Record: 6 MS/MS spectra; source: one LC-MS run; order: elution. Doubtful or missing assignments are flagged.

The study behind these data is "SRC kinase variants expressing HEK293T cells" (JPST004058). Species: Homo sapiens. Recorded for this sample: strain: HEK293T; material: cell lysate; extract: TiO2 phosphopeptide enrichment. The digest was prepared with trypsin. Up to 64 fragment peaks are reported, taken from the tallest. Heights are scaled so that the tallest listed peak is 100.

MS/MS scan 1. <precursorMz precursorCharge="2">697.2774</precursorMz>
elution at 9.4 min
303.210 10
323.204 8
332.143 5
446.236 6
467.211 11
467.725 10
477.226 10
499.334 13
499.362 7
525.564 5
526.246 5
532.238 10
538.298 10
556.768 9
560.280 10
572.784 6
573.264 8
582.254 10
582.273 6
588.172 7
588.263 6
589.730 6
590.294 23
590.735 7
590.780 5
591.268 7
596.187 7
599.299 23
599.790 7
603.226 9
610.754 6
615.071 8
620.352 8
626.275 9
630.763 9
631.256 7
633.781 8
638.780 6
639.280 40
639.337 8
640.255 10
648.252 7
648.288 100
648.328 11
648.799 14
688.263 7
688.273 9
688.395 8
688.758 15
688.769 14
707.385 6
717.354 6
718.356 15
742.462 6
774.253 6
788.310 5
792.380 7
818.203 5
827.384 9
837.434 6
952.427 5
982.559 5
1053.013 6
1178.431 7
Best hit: NTEES[Phospho]SS[Phospho]PVRK (prob. 0.55); or NTEESS[Phospho]S[Phospho]PVRK (prob. 0.25); or NTEES[Phospho]S[Phospho]SPVRK (prob. 0.05)
Protein: Zinc finger CCCH domain-containing protein 13 (ZC3H13, Q5T200) | Location: 104-114 | Protein's organism: Homo sapiens
Annotation, taking the likeliest candidate: y2 at 303.21 | y4 at 499.33 | y9^2 at 589.73 | y10-98^2 at 591.27 | y10-18^2 at 631.26 | y10^2 at 640.26 | prec-98^2 at 648.29 | y5-18 at 648.33 | prec-18^2 at 688.27 | prec-17^2 at 688.76 | prec-18^2 iso1 at 688.77 | y9 at 1178.43

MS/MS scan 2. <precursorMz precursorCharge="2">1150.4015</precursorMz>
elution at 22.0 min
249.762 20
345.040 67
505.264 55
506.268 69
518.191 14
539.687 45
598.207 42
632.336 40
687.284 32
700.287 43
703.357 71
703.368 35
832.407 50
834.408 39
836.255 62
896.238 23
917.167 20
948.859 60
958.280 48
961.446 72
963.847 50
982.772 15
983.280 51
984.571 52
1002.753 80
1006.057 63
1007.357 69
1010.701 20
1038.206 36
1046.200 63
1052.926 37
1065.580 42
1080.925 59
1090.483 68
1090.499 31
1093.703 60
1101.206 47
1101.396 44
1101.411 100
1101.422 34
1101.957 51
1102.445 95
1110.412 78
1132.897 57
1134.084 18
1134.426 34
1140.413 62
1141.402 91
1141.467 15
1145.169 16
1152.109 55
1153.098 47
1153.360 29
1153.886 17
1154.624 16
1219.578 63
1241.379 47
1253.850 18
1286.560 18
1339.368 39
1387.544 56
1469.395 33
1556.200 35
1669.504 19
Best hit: AESS[Phospho]DSGAES[Phospho]EEEEAQEEVK (prob. 0.25); or AESSDS[Phospho]GAES[Phospho]EEEEAQEEVK (prob. 0.20); or AES[Phospho]SDSGAES[Phospho]EEEEAQEEVK (prob. 0.15); or AESS[Phospho]DS[Phospho]GAESEEEEAQEEVK (prob. 0.10)
Annotation, taking the likeliest candidate: y5 at 632.34 | y6 at 703.36 | y7 at 832.41 | y8 at 961.45 | b10-98 at 983.28 | y9 at 1090.48 | prec-98^2 at 1101.41 | prec-18^2 at 1141.40 | b12-98 at 1241.38 | b12 at 1339.37

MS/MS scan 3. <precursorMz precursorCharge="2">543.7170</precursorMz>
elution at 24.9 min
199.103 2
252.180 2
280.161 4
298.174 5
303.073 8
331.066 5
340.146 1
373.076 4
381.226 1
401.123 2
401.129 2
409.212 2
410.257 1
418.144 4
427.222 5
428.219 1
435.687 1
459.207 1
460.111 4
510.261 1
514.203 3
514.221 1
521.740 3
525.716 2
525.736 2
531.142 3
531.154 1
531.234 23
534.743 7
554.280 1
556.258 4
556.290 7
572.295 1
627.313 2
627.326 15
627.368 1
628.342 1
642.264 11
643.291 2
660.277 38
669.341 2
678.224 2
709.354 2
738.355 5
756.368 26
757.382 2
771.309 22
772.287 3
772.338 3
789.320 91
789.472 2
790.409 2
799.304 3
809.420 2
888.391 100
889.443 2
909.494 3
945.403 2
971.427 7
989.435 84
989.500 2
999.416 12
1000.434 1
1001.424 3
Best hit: SY[Phospho]EAFYAR (prob. 0.80); or S[Phospho]YEAFYAR (prob. 0.15)
Protein: Protein TANC1 (TANC1, Q9C0D5) | Location: 1369-1376 | Protein's organism: Homo sapiens
Annotation, taking the likeliest candidate: a2 at 303.07 | b2 at 331.07 | y3 at 409.21 | b3 at 460.11 | b4 at 531.15 | y4 at 556.29 | y5 at 627.33 | b5 at 678.22 | y6-18 at 738.36 | y6 at 756.37 | y7 at 999.42

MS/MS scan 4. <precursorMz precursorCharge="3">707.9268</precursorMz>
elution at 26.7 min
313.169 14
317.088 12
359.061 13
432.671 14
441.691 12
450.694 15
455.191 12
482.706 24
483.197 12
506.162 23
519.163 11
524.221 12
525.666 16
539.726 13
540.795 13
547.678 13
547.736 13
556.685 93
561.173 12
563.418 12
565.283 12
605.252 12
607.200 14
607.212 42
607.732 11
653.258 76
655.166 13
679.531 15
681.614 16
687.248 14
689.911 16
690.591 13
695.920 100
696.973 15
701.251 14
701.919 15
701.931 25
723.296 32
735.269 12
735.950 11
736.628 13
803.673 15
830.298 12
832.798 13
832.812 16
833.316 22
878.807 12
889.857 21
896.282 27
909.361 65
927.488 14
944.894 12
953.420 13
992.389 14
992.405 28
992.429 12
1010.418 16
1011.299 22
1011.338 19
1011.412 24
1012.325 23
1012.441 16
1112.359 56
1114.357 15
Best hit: Y[Phospho]TIGHAWTTDY[Phospho]GC[Carbamidomethyl]SDSK (prob. 0.90)
Molecular formula: C85H122N22O36P2S | Explained intensity: 44% | Backbone bonds with an ion: 7 of 16 | Protein: Prolyl endopeptidase (PREP, P48147) | Location: 589-605 | Protein's organism: Homo sapiens
Annotation: a2 at 317.09 | b7^2 at 455.19 | y8^2 at 506.16 | y9-18^2 at 547.68 | y9^2 at 556.69 | y10^2 at 607.21 | y6 at 653.26 | prec-18^3 at 701.92 | b6 at 723.30 | b11^2 at 735.27 | y14^2 at 832.81 | y14^2 iso1 at 833.32 | y7 at 896.28 | b7 at 909.36 | b8-18 at 992.41 | b8 at 1010.42 | y8 at 1011.30 | y9 at 1112.36

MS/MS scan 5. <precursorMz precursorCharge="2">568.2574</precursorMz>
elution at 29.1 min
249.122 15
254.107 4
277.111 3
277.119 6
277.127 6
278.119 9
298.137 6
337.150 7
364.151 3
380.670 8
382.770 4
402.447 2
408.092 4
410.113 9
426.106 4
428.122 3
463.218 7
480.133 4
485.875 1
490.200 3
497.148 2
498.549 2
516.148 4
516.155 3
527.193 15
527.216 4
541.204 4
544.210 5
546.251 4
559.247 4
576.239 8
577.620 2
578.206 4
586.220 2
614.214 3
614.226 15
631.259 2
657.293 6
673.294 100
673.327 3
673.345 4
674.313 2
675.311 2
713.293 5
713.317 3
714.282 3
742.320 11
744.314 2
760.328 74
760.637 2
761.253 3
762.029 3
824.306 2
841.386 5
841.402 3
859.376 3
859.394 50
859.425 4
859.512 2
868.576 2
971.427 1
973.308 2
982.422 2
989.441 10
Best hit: FEVSPSY[Phospho]VK (prob. 0.99)
Molecular formula: C50H75N10O18P | Explained intensity: 64% | Backbone bonds with an ion: 4 of 8 | Protein: SWI/SNF-related matrix-associated actin-dependent regulator of chromatin subfamily A member 1 (SMARCA1, P28370) | Location: 171-179 | Protein's organism: Homo sapiens
Annotation: a2 at 249.12 | b2 at 277.12 | y5^2 at 337.15 | y6^2 at 380.67 | int PSY[Phospho]-18 at 410.11 | int PSY[Phospho] at 428.12 | b4 at 463.22 | int PSY[Phospho]V at 527.19 | prec-18^2 at 559.25 | y4 at 576.24 | y5 at 673.29 | y6-18 at 742.32 | y6 at 760.33 | y7-18 at 841.39 | y7 at 859.39

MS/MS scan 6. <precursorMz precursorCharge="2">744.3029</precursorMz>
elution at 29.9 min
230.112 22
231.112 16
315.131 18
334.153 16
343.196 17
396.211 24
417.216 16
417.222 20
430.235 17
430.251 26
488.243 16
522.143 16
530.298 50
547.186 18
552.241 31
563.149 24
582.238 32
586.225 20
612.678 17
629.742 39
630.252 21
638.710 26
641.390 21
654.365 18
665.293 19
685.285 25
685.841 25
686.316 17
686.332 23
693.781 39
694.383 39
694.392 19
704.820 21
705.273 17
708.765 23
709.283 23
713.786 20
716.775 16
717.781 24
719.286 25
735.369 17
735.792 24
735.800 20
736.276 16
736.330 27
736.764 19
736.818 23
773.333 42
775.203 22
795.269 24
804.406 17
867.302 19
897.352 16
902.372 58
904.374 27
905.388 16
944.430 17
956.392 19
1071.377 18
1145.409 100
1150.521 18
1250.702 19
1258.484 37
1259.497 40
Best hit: TQLY[Phospho]EY[Phospho]LQNR (prob. 0.99)
Molecular formula: C59H92N16O25P2 | Explained intensity: 34% | Backbone bonds with an ion: 7 of 9 | Protein: Nucleolar protein 58 (NOP58, Q9Y2X3) | Location: 269-278 | Protein's organism: Homo sapiens
Annotation: b2 at 230.11 | b3 at 343.20 | y3 at 417.22 | y4 at 530.30 | b4 at 586.23 | y8^2 at 629.74 | y9^2 at 693.78 | prec-17^2 at 735.79 | y5 at 773.33 | y6 at 902.37 | b7 at 1071.38 | y7 at 1145.41 | y8 at 1258.48 | y8 iso1 at 1259.50